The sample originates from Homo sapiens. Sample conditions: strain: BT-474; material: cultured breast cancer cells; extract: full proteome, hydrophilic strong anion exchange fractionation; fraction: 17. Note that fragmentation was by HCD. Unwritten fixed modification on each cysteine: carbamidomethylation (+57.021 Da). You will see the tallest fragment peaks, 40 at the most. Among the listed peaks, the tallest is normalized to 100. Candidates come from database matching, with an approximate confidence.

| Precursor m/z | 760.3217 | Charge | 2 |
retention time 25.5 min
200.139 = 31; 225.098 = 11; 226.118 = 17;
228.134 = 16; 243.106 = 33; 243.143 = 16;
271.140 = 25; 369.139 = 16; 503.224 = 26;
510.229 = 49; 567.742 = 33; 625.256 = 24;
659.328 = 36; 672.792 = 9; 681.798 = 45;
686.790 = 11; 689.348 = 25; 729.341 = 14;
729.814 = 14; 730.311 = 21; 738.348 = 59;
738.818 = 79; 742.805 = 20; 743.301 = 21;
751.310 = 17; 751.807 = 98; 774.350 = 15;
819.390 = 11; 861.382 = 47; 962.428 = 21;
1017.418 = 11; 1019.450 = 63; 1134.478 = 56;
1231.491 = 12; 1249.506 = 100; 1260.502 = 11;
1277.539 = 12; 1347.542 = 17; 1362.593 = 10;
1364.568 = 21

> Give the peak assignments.
y11 at 1249.506, prec-NH3++ at 751.807, y9 at 1019.450, y10 at 1134.478, y9++ at 510.229, y7 at 861.382, y12++ at 681.798, y5 at 659.328, y2 at 243.106, y10++ at 567.742, y4 at 503.224, b2 at 271.140, y11++ at 625.256, b12 at 1364.568, y8 at 962.428, b12-NH3 at 1347.542, prec-H2O++ at 751.310, b3-NH3 at 369.139, a2 at 243.143, y6 at 774.350, b11 at 1277.539, y11-H2O at 1231.491, b9 at 1017.418, b11-NH3 at 1260.502, y2-H2O at 225.098, y12 at 1362.593, y12-H2O++ at 672.792

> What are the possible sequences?
[Carbamyl]-NIDDGTSDRPYSH
Confidence in the match: 0.99